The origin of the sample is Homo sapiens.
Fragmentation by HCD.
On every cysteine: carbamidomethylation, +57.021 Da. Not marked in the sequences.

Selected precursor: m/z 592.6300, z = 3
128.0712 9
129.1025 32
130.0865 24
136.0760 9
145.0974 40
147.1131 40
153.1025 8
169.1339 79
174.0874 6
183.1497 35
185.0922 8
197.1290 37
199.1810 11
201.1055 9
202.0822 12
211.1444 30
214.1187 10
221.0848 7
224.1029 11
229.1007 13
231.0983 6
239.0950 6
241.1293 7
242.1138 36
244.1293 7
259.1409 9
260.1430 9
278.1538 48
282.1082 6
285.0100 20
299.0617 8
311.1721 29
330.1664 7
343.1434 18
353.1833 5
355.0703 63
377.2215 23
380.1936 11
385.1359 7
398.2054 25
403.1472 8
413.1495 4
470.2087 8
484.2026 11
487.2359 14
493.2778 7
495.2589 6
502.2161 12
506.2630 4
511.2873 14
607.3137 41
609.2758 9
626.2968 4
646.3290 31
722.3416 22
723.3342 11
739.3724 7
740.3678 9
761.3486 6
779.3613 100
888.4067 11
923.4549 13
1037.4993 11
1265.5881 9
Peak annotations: 147.1131 = y1 +K; 278.1538 = y2 +M; 377.2215 = y3 +V; 506.2630 = y4 +E; 607.3137 = y5 +T; 722.3416 = y6 +D; 779.3613 = y7 +G; 1265.5881 = y11; 211.1444 = b2 +LP; 511.2873 = b5 +VNS; 129.1025 = y1-H2O; 130.0865 = y1-NH3; 260.1430 = y2-H2O; 761.3486 = y7-H2O; 493.2778 = b5-H2O; 183.1497 = a2; 311.1721 = int. PVN; 330.1664 = int. TEV; 398.2054 = int. PVNS; 403.1472 = int. GDTE; 487.2359 = int. PM[Oxidation]NK; 495.2589 = int. PVNSP
Putative peptide: LPVNSPM[Oxidation]NKGDTEVMK, 0.99
Modifications: oxidation on M7
Chemical formula: C74H126N20O26S2
Species: Homo sapiens
Order taken from the database: L1-P2, V3-S5, P6-K9